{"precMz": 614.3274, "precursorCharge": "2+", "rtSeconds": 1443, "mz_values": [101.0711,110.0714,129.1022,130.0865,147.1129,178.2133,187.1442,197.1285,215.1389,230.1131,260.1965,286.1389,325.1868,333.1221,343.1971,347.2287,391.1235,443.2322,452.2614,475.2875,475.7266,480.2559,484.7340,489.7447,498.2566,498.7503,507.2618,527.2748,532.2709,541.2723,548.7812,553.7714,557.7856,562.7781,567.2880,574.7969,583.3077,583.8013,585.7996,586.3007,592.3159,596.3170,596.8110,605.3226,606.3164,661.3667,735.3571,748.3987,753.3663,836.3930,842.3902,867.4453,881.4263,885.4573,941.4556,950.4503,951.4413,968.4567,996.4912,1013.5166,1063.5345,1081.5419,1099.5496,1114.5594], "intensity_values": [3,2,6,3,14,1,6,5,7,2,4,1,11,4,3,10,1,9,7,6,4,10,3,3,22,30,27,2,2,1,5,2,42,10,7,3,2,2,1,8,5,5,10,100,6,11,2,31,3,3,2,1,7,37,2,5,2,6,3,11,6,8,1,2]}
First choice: LTQHSWQSLK [almost certain]
Theoretical neutral mass: 1226.6408 Da; Error: -0.4 ppm; Cleavages seen: 9 of 9; Order taken from the database: none
Fragment matches: p-H2O^2 (605.32), y(9)^2 (557.79), y(7) (885.46), y(6) (748.40), y(8)-NH3^2 (498.75), y(8)^2 (507.26), y(8)-H2O^2 (498.26), y(1) (147.11), y(8) (1013.52), y(5) (661.37), b(3)-H2O (325.19), y(3) (347.23), b(4) (480.26), y(7)^2 (443.23), b(9) (1081.54), b(7) (881.43), b(2) (215.14), b(5) (567.29), a(4) (452.26), b(9)-H2O (1063.53), a(2) (187.14), y(1)-H2O (129.10), b(8) (968.46), y(4) (475.29), b(8)-H2O (950.45), y(9)-H2O^2 (548.78), b(2)-H2O (197.13), y(2) (260.20), b(8)-H2O^2 (475.73), b(3) (343.20), b(8)^2 (484.73), y(8)-NH3 (996.49), b(6) (753.37), Imm-Q (101.07), y(1)-NH3 (130.09), internal-TQ (230.11), Imm-H (110.07), b(9)-H2O^2 (532.27), b(6)-H2O (735.36), y(9) (1114.56), b(9)^2 (541.27), y(7)-H2O (867.45)

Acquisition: Sample conditions: run type: standard. Fragmentation by HCD. The sample consists of synthetic peptides.